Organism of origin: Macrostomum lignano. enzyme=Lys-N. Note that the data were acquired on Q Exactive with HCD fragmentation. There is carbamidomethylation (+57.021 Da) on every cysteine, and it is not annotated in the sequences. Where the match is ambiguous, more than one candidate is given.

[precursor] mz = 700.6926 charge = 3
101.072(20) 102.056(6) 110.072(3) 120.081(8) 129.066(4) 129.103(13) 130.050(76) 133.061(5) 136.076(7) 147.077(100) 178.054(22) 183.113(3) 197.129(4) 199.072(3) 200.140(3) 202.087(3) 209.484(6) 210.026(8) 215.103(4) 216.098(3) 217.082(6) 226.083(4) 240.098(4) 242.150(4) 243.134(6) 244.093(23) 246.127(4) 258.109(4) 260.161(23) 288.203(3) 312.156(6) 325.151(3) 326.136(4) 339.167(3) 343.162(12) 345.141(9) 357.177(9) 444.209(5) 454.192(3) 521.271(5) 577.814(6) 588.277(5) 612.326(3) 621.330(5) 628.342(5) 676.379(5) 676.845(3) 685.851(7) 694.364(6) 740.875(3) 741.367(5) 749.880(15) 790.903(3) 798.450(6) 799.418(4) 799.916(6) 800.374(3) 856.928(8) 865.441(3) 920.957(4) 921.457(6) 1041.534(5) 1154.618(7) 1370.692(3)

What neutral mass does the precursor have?
2099.056 Da, obtained as 3 × (m/z − 1.00728).

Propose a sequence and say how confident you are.
KKQQDAVNELSEQVDQLQ
Estimated probability: 0.99

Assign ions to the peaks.
  101.072 imm Q
  102.056 imm E
  129.066 y1-H2O
  129.103 b2^2
  130.050 y1-NH3
  147.077 y1
  199.072 internal SE-H2O
  215.103 internal VD
  216.098 internal QD-CO
  217.082 internal SE
  240.098 internal EQ-H2O
  242.150 y2-H2O
  243.134 y2-NH3
  244.093 internal QD
  258.109 internal EQ
  260.161 y2
  325.151 internal VNE-H2O
  339.167 internal NEL-H2O
  343.162 internal VNE
  345.141 internal SEQ
  357.177 internal NEL
  444.209 internal NELS
  521.271 b9^2
  577.814 b10^2
  612.326 b11-H2O^2
  621.330 b11^2
  628.342 b5
  676.845 b12-H2O^2
  685.851 b12^2
  740.875 b13-H2O^2
  741.367 b13-NH3^2
  749.880 b13^2
  790.903 b14-NH3^2
  798.450 b7
  799.418 b14^2
  799.916 b14^2 13C
  856.928 b15^2
  920.957 b16^2
  921.457 b16^2 13C
  1041.534 b9
  1154.618 b10
  1370.692 b12

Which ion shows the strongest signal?
The peak at m/z 147.077 comes from y1, that is, the last residue (Q), charge 1+.

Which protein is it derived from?
Paramyosin (A0A1I8H0I2), residues 1240 to 1257 (shared; other genes: 8).